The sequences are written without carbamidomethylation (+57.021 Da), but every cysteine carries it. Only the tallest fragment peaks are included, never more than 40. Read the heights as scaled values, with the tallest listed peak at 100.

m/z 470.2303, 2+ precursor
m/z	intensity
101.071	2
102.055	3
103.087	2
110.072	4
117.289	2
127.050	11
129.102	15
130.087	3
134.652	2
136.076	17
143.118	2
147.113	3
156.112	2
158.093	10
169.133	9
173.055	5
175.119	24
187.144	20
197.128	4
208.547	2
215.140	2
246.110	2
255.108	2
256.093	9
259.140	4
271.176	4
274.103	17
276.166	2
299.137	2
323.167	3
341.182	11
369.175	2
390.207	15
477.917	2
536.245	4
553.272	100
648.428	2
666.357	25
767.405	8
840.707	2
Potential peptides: {"GDTIYNTR": "99%"}
PTMs: none | Share of listed intensity explained: 75% | Measured neutral mass: 938.446 Da
Ions assigned: {"imm Y": 136.08, "y1-NH3": 158.09, "b2": 173.06, "y1": 175.12, "internal TI-CO": 187.14, "internal TI-H2O": 197.13, "internal TI": 215.14, "a3": 246.11, "b3-H2O": 256.09, "y2-NH3": 259.14, "b3": 274.10, "y2": 276.17, "b4-H2O": 369.18, "y3": 390.21, "y4-NH3": 536.25, "y4": 553.27, "y5": 666.36, "y6": 767.41}

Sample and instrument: The specimen is from Homo sapiens. The sample: run type: fraction series; material: kidney cortex biopsy, pooled; fraction: gel slice 09. Digestion enzyme: trypsin. Acquisition was done on Q Exactive HF.